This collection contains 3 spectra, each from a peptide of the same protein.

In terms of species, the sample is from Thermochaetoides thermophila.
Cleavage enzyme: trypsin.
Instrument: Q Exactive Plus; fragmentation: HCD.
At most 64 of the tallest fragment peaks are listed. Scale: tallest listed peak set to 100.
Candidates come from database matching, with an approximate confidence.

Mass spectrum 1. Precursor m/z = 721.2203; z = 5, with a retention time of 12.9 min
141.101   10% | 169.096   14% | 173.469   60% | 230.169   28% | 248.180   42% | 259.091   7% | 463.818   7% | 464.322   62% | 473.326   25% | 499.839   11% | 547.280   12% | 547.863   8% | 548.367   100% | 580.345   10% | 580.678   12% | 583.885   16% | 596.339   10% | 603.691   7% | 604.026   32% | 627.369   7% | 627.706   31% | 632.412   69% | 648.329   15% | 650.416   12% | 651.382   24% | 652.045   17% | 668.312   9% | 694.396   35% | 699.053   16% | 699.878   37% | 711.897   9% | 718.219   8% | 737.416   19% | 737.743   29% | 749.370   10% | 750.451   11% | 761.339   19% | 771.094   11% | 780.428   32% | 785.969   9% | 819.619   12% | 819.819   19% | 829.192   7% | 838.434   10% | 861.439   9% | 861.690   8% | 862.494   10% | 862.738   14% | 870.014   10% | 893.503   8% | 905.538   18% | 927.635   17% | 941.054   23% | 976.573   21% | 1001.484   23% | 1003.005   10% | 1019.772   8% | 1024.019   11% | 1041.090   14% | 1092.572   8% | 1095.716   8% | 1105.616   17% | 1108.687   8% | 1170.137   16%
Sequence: (tmt)-EAPK(tmt)K(tmt)EEAPAAAAEEEPAPAPK(tmt)PK(tmt) [confident]
Identified fragments: internal AP-CO 141.101, internal AP 169.096, intact tag 230.169, internal EE 259.091, y4++ 464.322, y2+ 473.326, y5++ 499.839, y6++ 548.367, b10+++ 580.345, b10+++ M+1 580.678, y7++ 583.885, b11+++ 604.026, b12+++ 627.706, y8++ 632.412, b13+++ 651.382, b14+++ 694.396, b15+++ 737.416, b7++ 750.451, b16+++ 780.428, b8++ 785.969, b10++ 870.014, b11++ 905.538, y4+ 927.635, b12++ 941.054, b13++ 976.573, b14++ 1041.090, y6+ 1095.716, b15++ 1105.616, b16++ 1170.137

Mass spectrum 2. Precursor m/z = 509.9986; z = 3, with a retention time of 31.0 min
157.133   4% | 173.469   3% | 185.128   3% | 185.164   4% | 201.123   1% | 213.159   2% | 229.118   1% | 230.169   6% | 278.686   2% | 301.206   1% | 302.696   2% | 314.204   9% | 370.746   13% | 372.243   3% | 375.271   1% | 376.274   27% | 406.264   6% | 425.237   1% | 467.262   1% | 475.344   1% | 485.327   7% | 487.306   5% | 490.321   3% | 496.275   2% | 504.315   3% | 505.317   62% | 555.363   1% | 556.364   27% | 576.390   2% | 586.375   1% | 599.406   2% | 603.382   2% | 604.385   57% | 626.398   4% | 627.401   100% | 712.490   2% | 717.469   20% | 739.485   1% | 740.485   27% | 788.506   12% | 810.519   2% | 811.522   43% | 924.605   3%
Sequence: (tmt)-AALAAIAIVEK(tmt) [confident]
Identified fragments: internal AL-CO 157.133, internal AL 185.128, internal IV-CO 185.164, internal VE-CO 201.123, internal IV 213.159, internal VE 229.118, intact tag 230.169, b1+ 301.206, y3++ 302.696, b2+ 372.243, y1+ 376.274, b3+ 485.327, y2-H2O+ 487.306, y2+ 505.317, b4+ 556.364, y3-H2O+ 586.375, a5+ 599.406, y3+ 604.385, b5+ 627.401, a6+ 712.490, y4+ 717.469, b6+ 740.485, y5+ 788.506, b7+ 811.522, b8+ 924.605

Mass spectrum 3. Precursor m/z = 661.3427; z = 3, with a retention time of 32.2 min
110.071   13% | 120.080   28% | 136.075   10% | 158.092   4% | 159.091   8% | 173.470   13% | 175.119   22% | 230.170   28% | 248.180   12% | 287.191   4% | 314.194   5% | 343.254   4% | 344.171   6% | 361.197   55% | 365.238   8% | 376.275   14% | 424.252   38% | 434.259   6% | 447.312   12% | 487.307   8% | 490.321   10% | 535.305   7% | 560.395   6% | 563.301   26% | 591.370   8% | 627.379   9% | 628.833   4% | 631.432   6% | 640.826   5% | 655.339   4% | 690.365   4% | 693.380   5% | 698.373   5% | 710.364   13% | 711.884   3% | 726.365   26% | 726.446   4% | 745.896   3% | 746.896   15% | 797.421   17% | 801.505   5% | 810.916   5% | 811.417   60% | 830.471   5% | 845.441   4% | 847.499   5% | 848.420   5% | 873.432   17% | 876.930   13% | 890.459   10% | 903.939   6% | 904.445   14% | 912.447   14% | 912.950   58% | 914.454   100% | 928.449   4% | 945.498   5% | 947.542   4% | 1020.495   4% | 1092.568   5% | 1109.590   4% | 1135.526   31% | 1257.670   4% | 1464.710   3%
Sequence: (tmt)-GFEYFFDK(tmt)EWR [confident]
Identified fragments: imm. F 120.080, imm. Y 136.075, y1-NH3+ 158.092, imm. W 159.091, y1+ 175.119, intact tag 230.170, b1+ 287.191, y2-NH3+ 344.171, y2+ 361.197, y4++ 424.252, b2+ 434.259, internal K(tmt)E 487.307, a3+ 535.305, b3+ 563.301, y7++ 628.833, parent-H2O+++ 655.339, a4+ 698.373, y8++ 710.364, b4+ 726.365, b8++ 746.896, b9++ 811.417, y4-NH3+ 830.471, a5+ 845.441, y4+ 847.499, y10++ 848.420, b5+ 873.432, y5-NH3+ 945.498, b6+ 1020.495, y6-NH3+ 1092.568, y6+ 1109.590, b7+ 1135.526

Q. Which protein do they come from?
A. Elongation factor 1-gamma-like protein (CTHT_0067860, G0SGX0, Chaetomium thermophilum).

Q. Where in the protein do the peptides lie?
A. AALAAIAIVEK (132-142), GFEYFFDKEWR (169-179), EAPKKEEAPAAAAEEEPAPAPKPK (231-254).

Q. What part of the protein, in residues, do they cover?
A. 11% coverage, from 46 of 413 residues.